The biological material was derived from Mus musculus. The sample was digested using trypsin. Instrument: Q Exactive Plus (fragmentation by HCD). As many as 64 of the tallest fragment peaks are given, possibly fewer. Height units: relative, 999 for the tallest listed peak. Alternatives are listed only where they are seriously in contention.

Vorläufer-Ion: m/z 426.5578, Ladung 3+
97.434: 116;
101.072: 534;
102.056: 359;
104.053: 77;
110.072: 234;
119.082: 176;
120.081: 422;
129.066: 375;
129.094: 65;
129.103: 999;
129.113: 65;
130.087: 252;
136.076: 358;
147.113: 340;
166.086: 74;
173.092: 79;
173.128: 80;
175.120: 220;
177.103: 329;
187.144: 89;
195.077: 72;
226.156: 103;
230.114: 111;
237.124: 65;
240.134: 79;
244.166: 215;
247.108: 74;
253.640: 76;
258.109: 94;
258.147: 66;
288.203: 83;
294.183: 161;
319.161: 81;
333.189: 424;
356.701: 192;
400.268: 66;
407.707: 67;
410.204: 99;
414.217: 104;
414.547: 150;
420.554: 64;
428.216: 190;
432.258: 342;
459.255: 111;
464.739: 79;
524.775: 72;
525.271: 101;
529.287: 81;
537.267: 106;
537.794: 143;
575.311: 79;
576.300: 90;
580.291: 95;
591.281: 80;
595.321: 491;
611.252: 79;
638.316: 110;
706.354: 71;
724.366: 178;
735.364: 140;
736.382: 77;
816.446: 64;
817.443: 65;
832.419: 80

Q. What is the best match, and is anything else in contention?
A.
1. TQMTSTVREPK (probable, 90%)

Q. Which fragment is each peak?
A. 101.07 immonium Q, 102.06 immonium E, 104.05 immonium M, 129.10 y1-H2O, 129.11 immonium R, 130.09 y1-NH3, 147.11 y1, 226.16 y2-H2O, 230.11 b2, 244.17 y2, 356.70 y6-NH3++, 420.55 precursor-H2O+++, 459.26 y8++, 524.78 y9++, 580.29 y10-NH3++, 816.45 y7, 817.44 y7 isotope
Likely interfering peptide: QSKTPPTNEFK [z=3] - 294.18 y2, 537.27 y4, 638.32 y5, 735.36 y6, 832.42 y7